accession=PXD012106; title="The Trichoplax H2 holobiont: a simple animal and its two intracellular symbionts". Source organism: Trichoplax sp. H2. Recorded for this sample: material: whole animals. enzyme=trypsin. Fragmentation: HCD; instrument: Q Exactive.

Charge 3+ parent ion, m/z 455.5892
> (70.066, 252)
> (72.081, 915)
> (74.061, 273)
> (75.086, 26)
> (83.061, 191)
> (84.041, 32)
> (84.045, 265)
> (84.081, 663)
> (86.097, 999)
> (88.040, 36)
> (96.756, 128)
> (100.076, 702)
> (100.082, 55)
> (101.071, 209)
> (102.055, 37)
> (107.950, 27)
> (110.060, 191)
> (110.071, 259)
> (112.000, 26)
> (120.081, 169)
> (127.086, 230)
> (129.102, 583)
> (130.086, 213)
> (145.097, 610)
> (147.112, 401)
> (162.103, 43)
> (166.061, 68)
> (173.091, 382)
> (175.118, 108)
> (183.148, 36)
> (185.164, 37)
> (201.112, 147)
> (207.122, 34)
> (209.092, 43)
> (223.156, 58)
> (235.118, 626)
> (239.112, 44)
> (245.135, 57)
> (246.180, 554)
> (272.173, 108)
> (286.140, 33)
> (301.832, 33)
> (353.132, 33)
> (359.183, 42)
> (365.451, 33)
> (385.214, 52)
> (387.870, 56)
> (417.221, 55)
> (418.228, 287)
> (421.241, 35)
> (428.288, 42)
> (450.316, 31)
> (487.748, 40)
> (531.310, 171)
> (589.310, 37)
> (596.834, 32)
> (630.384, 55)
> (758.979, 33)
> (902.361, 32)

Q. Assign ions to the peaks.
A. y(1) +K = 147.112; y(1)++ = 74.061; y(2) +V = 246.180; y(4) +GD = 418.228; y(5) +I = 531.310; y(6) +V = 630.384; y(11)++ = 596.834; b(2) +AT = 173.091; y(1)-H2O = 129.102; y(1)-NH3 = 130.086; b(6)-H2O = 589.310; b(7)-H2O++ = 359.183; a(2) = 145.097; int. PH-CO = 207.122; int. PH = 235.118; int. HT = 239.112; int. IGD = 286.140; imm P = 70.066; imm V = 72.081; imm Q-NH3 = 84.045; imm K-NH3 = 84.081; imm L/I = 86.097; imm D = 88.040; imm Q = 101.071; imm H = 110.071

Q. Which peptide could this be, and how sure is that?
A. ATPHTVQVIGDVK (confidence 99%)

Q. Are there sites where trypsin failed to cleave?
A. No missed sites.

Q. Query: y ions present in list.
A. y1, y2, y4, y5, y6 and y11.

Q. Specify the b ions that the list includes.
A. b2.

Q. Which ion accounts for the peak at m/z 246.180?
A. The annotation at m/z 246.180 is y(2), which stands for the last 2 residues (VK), charge 1+.